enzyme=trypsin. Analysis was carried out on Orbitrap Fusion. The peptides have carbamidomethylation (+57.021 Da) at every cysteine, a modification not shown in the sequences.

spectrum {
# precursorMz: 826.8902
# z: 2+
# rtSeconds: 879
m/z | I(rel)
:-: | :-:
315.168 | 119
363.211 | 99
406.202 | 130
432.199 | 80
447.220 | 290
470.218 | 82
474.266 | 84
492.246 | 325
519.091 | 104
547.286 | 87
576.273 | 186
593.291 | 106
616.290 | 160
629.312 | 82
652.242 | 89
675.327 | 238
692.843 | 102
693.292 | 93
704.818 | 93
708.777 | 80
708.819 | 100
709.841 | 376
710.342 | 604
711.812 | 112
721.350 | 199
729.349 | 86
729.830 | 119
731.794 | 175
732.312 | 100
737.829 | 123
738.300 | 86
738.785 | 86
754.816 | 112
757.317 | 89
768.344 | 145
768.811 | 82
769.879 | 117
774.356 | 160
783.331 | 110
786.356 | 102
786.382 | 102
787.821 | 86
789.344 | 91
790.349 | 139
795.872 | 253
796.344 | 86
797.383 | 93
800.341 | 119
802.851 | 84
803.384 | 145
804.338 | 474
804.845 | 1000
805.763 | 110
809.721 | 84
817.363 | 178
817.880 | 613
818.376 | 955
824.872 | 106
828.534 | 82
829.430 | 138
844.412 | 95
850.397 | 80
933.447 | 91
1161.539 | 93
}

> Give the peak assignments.
818.376 -> p-NH3^2, 817.880 -> p-H2O^2, 710.342 -> y12^2 isotope, 709.841 -> y12^2, 492.246 -> b4, 447.220 -> y4, 675.327 -> y6, 721.350 -> b6, 803.384 -> y7, 315.168 -> y3-H2O, 593.291 -> b5, 786.356 -> y7-NH3, 1161.539 -> y10, 850.397 -> b7

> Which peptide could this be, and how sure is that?
  SFKETQEQVENEGK (99%)

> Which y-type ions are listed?
y4, y6, y7, y10 and y12.

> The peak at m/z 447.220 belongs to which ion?
The peak at m/z 447.220 belongs to y4, i.e. the last 4 residues (NEGK), charge 1+.